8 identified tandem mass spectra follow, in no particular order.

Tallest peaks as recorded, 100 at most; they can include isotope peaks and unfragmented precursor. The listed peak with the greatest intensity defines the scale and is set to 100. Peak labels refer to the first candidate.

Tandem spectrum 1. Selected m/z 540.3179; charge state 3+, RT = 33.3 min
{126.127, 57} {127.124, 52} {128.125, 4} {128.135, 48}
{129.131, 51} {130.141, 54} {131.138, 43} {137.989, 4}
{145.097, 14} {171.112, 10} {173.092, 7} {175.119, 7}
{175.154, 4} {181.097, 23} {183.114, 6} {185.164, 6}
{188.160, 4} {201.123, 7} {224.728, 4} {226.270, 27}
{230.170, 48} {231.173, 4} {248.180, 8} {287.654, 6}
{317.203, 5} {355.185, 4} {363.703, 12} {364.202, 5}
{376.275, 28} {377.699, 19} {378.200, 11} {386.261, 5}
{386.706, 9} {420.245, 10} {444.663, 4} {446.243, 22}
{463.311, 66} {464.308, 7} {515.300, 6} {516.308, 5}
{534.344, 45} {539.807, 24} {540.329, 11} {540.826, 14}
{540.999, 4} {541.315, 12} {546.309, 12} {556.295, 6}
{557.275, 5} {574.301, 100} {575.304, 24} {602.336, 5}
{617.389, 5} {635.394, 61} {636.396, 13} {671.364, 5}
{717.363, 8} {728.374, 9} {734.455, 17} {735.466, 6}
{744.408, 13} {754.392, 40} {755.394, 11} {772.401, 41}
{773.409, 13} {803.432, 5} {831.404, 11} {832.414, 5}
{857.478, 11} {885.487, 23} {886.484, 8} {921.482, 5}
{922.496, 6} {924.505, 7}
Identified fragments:
y1+ 376.275
y2+ 463.311
y3+ 534.344
y4+ 635.394
y5+ 734.455
b1+ 317.203
b2+ 446.243
b3+ 574.301
b4+ 671.364
b5+ 772.401
b6+ 885.487
y4-H2O+ 617.389
b3-H2O+ 556.295
b3-NH3+ 557.275
b5-H2O+ 754.392
a3+ 546.309
a5+ 744.408
internal TA-CO 145.097
internal TA 173.092
internal VT-H2O 183.114
internal VT 201.123
whole tag 230.170
reporter ion 126.127
reporter ion 127.124
reporter ion 128.125
reporter ion 128.135
reporter ion 129.131
reporter ion 130.141
reporter ion 131.138
whole tag iso1 231.173
b3+ iso1 575.304
y4+ iso1 636.396
b5-H2O+ iso1 755.394
b5+ iso1 773.409
b6+ iso1 886.484
Ranking: {"(tmt)-SEQPTLVTASK(tmt)": "confident"}
Mass error: -1.5 ppm

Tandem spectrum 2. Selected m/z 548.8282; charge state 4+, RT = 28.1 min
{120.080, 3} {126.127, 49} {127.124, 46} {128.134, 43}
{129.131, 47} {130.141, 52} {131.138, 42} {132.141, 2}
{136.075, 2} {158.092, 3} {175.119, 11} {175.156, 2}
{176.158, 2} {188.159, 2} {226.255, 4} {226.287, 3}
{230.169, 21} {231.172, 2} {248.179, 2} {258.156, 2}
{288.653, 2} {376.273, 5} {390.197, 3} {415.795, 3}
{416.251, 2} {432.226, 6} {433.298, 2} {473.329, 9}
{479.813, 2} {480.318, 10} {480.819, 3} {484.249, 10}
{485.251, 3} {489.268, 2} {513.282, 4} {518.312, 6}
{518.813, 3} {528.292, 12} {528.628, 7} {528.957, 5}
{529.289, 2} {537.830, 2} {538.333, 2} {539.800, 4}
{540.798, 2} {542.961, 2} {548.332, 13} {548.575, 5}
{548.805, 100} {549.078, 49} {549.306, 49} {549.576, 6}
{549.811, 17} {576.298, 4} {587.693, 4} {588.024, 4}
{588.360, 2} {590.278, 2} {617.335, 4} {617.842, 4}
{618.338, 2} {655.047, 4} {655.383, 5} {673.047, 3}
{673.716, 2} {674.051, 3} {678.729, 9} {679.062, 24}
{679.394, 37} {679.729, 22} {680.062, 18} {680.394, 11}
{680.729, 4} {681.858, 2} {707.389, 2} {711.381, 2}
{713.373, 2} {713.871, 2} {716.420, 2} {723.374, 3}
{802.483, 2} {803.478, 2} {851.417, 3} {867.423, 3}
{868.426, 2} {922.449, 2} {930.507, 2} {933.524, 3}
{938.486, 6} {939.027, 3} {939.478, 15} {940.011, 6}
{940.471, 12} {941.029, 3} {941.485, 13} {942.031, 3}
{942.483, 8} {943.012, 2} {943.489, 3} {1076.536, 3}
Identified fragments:
y1+ 376.273
y2+ 473.329
y3++ 415.795
y4++ 480.318
y5++ 537.830
y9+++ 587.693
b2+ 432.226
b7++ 617.335
b8++ 681.858
whole tag 230.169
reporter ion 126.127
reporter ion 127.124
reporter ion 128.134
reporter ion 129.131
reporter ion 130.141
reporter ion 131.138
reporter ion iso1 132.141
whole tag iso1 231.172
y4++ iso1 480.819
y5++ iso1 538.333
y9+++ iso1 588.024
y9+++ iso2 588.360
b7++ iso1 617.842
b7++ iso2 618.338
Ranking: {"(tmt)-SDSELK(tmt)DEK(tmt)PK(tmt)": "fairly confident"}
Mass error: -1.6 ppm

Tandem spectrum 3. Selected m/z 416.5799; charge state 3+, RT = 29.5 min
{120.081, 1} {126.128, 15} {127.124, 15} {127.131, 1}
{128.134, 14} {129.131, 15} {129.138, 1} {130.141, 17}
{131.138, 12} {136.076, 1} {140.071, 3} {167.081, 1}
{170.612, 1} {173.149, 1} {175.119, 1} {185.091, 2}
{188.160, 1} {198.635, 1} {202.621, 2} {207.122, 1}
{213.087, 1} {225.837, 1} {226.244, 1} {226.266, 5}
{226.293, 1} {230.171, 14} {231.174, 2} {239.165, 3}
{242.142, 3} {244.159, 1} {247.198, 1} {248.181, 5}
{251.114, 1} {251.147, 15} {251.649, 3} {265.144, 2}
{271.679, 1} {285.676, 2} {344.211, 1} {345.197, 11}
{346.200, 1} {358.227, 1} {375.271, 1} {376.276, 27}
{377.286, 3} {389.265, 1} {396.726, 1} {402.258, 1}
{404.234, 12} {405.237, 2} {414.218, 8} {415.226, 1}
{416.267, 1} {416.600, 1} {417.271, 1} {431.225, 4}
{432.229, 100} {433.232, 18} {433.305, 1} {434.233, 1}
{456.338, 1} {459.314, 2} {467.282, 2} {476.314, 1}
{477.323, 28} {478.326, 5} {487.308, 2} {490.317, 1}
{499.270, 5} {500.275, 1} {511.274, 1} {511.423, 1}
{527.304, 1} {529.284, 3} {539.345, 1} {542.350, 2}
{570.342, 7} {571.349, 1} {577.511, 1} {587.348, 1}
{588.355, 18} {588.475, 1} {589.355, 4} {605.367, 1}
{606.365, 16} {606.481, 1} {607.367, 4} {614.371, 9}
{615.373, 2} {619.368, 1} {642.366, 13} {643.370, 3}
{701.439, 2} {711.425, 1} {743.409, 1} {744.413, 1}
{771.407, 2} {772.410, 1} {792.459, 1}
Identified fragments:
y1+ 376.276
y2+ 477.323
y2++ 239.165
y3+ 606.365
b1+ 345.197
b2+ 432.229
b3+ 529.284
b4+ 642.366
b5+ 771.407
y2-H2O+ 459.314
y3-H2O+ 588.355
y4-H2O+ 701.439
b2-H2O+ 414.218
b3-H2O+ 511.274
a2+ 404.234
a4+ 614.371
a5+ 743.409
internal SP-H2O 167.081
internal SP 185.091
whole tag 230.171
reporter ion 126.128
reporter ion 127.124
reporter ion 127.131
reporter ion 128.134
reporter ion 129.131
reporter ion 129.138
reporter ion 130.141
reporter ion 131.138
whole tag iso1 231.174
b1+ iso1 346.200
a2+ iso1 405.237
b2-H2O+ iso1 415.226
b2+ iso1 433.232
b2+ iso2 434.233
y2+ iso1 478.326
y3-H2O+ iso1 589.355
y3+ iso1 607.367
a4+ iso1 615.373
b4+ iso1 643.370
a5+ iso1 744.413
b5+ iso1 772.410
Ranking: {"(tmt)-DSPLETK(tmt)": "confident"}
Mass error: +0.3 ppm

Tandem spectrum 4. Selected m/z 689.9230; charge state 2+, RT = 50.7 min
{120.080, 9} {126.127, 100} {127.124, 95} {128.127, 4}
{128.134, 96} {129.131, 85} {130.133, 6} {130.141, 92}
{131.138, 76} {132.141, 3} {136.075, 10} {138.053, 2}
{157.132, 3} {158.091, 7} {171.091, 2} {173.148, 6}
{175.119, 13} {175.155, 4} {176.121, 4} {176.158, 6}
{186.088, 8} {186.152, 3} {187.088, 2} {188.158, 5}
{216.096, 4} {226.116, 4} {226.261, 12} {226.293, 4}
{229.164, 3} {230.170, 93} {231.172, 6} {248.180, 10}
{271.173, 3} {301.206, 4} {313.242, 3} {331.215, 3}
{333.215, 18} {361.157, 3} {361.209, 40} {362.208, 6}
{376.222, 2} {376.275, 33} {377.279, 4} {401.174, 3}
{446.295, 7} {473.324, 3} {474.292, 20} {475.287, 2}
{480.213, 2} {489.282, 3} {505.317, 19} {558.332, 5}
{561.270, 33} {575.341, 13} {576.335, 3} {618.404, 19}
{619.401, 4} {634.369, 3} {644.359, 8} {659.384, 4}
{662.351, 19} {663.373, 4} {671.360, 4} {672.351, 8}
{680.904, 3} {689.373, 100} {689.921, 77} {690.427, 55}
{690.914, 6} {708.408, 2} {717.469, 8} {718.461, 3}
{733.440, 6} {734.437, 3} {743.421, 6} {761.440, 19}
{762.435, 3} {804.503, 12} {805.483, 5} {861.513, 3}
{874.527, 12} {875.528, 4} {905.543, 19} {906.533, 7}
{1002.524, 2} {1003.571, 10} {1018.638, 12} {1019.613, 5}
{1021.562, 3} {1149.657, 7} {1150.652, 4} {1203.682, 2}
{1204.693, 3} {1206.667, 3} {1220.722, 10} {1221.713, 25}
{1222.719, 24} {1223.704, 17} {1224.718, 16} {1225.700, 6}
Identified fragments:
y1+ 376.275
y2+ 505.317
y3+ 618.404
y4+ 717.469
y5+ 804.503
y6+ 905.543
y7+ 1018.638
b1+ 361.209
b2+ 474.292
b3+ 575.341
b5+ 761.440
b6+ 874.527
b7+ 1003.571
b4-H2O+ 644.359
b5-H2O+ 743.421
a1+ 333.215
a2+ 446.295
precursor-H2O++ 680.904
precursor++ 689.921
whole tag 230.170
reporter ion 126.127
reporter ion 127.124
reporter ion 128.127
reporter ion 128.134
reporter ion 129.131
reporter ion 130.133
reporter ion 130.141
reporter ion 131.138
reporter ion iso1 132.141
whole tag iso1 231.172
y1+ iso1 377.279
precursor++ iso1 690.427
b6+ iso1 875.528
Ranking: {"(tmt)-MITSVLEK(tmt)": "confident"}
Mass error: +0.5 ppm

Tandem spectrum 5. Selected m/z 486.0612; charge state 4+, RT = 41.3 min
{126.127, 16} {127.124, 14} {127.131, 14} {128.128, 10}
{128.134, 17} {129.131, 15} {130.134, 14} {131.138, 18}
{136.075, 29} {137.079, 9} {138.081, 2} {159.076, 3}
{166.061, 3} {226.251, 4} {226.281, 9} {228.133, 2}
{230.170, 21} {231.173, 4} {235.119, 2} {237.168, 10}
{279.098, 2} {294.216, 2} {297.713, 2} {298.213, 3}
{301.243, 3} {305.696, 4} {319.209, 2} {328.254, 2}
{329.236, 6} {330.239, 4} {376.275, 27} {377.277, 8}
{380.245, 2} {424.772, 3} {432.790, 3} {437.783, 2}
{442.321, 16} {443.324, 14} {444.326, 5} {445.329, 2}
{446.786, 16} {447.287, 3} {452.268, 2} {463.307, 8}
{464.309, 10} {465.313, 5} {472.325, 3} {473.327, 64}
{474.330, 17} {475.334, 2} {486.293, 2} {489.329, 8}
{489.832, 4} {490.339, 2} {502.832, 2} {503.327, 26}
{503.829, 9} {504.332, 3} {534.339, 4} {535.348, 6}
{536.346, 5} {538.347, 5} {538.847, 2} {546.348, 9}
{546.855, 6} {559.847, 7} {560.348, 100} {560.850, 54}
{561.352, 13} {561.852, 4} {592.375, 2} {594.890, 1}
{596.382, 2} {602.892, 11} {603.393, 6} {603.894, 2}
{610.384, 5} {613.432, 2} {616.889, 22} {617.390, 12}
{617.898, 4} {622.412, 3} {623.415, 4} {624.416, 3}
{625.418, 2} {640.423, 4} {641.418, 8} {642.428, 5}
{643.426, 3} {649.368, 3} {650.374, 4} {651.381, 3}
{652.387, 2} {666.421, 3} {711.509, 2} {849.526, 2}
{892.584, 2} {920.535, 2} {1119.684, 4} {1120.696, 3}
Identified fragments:
y1+ 376.275
y2+ 473.327
y2++ 237.168
y3+ 610.384
y3++ 305.696
y10+++ 452.268
b1++ 294.216
b4++ 446.786
b5++ 503.327
b6+ 1119.684
b6++ 560.348
b7++ 616.889
b8++ 666.421
y3-H2O+ 592.375
b4-H2O++ 437.783
internal GT 159.076
internal IN 228.133
internal HP 235.119
whole tag 230.170
reporter ion 126.127
reporter ion 127.124
reporter ion 127.131
reporter ion 128.128
reporter ion 128.134
reporter ion 129.131
reporter ion 130.134
reporter ion 131.138
whole tag iso1 231.173
y1+ iso1 377.277
b4++ iso1 447.287
y2+ iso1 474.330
y2+ iso2 475.334
b5++ iso1 503.829
b5++ iso2 504.332
b6++ iso1 560.850
b6++ iso2 561.352
b6++ iso3 561.852
b7++ iso1 617.390
b7++ iso2 617.898
b6+ iso1 1120.696
Ranking: {"(tmt)-K(tmt)FGTINIVHPK(tmt)": "confident"}
Mass error: -1.2 ppm

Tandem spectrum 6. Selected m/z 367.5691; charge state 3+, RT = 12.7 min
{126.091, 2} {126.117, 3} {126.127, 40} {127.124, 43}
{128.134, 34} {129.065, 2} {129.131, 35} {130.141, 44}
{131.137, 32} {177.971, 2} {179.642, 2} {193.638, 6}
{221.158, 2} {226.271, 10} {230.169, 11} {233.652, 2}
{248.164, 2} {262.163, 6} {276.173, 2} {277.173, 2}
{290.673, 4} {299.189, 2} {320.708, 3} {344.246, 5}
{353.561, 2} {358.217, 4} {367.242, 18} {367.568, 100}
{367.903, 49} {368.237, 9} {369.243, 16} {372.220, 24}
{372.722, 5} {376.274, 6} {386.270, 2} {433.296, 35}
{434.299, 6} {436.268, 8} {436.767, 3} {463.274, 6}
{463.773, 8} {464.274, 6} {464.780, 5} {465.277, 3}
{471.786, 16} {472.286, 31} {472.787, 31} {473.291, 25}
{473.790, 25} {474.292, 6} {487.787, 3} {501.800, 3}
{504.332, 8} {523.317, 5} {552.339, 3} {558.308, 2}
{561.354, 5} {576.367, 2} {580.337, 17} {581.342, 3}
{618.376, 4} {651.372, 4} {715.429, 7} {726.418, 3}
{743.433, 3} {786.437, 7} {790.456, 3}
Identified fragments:
y1+ 376.274
y2+ 433.296
y3+ 504.332
y4+ 561.354
y5+ 618.376
y6+ 715.429
y6++ 358.217
b1+ 386.270
b1++ 193.638
b4++ 299.189
b2-NH3++ 233.652
b3-NH3+ 523.317
b3-NH3++ 262.163
b4-NH3+ 580.337
b4-NH3++ 290.673
b5-NH3+ 651.372
precursor+++ 367.568
whole tag 230.169
reporter ion 126.117
reporter ion 126.127
reporter ion 127.124
reporter ion 128.134
reporter ion 129.131
reporter ion 130.141
reporter ion 131.137
precursor+++ iso1 367.903
precursor+++ iso2 368.237
y2+ iso1 434.299
b4-NH3+ iso1 581.342
Ranking: {"(tmt)-RPGGAGK(tmt)": "confident"}
Mass error: -1.2 ppm

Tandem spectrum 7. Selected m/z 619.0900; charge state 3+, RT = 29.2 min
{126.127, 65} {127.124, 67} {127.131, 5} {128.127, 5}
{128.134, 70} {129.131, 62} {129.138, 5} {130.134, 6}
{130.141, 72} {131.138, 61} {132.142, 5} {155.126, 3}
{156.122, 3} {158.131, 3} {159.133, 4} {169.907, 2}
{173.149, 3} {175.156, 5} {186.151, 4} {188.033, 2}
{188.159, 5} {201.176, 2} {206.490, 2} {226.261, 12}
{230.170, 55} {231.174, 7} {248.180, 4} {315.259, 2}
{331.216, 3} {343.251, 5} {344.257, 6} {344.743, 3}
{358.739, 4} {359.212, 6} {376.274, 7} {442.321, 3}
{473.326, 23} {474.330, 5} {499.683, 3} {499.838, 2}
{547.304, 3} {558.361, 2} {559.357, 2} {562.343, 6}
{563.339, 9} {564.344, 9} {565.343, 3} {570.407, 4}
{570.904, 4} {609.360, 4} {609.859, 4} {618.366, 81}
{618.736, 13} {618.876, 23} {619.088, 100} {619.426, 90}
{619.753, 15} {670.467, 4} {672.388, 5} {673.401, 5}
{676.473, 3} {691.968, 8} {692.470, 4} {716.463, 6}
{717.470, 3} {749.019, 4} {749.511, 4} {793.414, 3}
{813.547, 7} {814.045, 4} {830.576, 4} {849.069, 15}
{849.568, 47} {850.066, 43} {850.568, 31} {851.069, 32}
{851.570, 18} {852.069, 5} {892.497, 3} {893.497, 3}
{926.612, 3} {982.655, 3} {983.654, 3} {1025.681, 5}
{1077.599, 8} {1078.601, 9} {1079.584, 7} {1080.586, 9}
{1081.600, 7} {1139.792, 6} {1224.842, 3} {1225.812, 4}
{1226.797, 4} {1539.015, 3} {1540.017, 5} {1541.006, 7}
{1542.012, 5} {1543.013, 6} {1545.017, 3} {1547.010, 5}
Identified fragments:
y1+ 376.274
y2+ 473.326
y3+ 830.576
y6+ 1139.792
y6++ 570.407
y7++ 749.019
y7+++ 499.683
b1+ 359.212
b2+ 716.463
b2++ 358.739
b4+ 926.612
b5+ 1025.681
b6++ 691.968
y3-NH3+ 813.547
a1+ 331.216
precursor+++ 619.088
whole tag 230.170
reporter ion 126.127
reporter ion 127.124
reporter ion 127.131
reporter ion 128.127
reporter ion 128.134
reporter ion 129.131
reporter ion 129.138
reporter ion 130.134
reporter ion 130.141
reporter ion 131.138
reporter ion iso1 132.142
whole tag iso1 231.174
y2+ iso1 474.330
y6++ iso1 570.904
precursor+++ iso1 619.426
b6++ iso1 692.470
b2+ iso1 717.470
Ranking: {"(tmt)-EK(tmt)PIVK(tmt)PK(tmt)": "confident"}
Mass error: +0.2 ppm

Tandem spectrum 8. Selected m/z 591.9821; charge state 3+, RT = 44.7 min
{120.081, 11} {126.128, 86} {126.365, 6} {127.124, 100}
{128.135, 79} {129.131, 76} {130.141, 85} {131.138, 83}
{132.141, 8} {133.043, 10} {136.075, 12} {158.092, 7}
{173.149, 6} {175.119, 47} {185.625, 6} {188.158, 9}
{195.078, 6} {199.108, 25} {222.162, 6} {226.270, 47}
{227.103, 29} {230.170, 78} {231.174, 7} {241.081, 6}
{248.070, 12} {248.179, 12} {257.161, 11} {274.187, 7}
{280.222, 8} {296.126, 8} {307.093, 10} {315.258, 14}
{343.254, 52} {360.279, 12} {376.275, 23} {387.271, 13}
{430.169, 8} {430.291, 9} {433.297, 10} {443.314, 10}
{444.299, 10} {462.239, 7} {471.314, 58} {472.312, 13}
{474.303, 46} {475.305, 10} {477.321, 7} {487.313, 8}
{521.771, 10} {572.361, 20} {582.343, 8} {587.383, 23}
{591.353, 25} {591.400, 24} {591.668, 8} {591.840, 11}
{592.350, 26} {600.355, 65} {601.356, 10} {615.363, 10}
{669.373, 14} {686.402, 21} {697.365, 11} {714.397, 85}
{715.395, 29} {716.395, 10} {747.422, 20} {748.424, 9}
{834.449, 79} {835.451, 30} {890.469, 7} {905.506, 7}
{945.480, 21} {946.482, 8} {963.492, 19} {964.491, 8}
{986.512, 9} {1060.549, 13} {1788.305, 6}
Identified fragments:
y1+ 175.119
y2+ 274.187
y3+ 387.271
y4+ 474.303
y5+ 587.383
y6+ 747.422
y7+ 834.449
y8+ 963.492
y9+ 1060.549
b1+ 343.254
b2+ 471.314
b3+ 600.355
b4+ 714.397
y1-NH3+ 158.092
y2-NH3+ 257.161
y3-NH3++ 185.625
y8-H2O+ 945.480
y9-H2O++ 521.771
b3-H2O+ 582.343
b4-NH3+ 697.365
a1+ 315.258
a2+ 443.314
a3+ 572.361
a4+ 686.402
internal PE-CO 199.108
internal PE 227.103
internal SC(cam) 248.070
immonium C(cam) 133.043
whole tag 230.170
reporter ion 126.128
reporter ion 127.124
reporter ion 128.135
reporter ion 129.131
reporter ion 130.141
reporter ion 131.138
reporter ion iso1 132.141
whole tag iso1 231.174
y4+ iso1 475.305
b3+ iso1 601.356
b4+ iso1 715.395
b4+ iso2 716.395
y6+ iso1 748.424
y7+ iso1 835.451
y8-H2O+ iso1 946.482
y8+ iso1 964.491
Ranking: {"(tmt)-LQENPESC(cam)LSIVR": "confident"}
Mass error: -2.8 ppm

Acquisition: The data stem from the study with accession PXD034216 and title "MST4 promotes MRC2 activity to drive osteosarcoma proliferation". The sample was taken from Homo sapiens. Conditions of this sample: strain: SaOS-2; material: osteosarcoma cells; tmt mix: MST4 overexpression and empty vector control, three replicates each. Proteins were digested with trypsin. MS2 spectra: HCD, acquired on Orbitrap Fusion.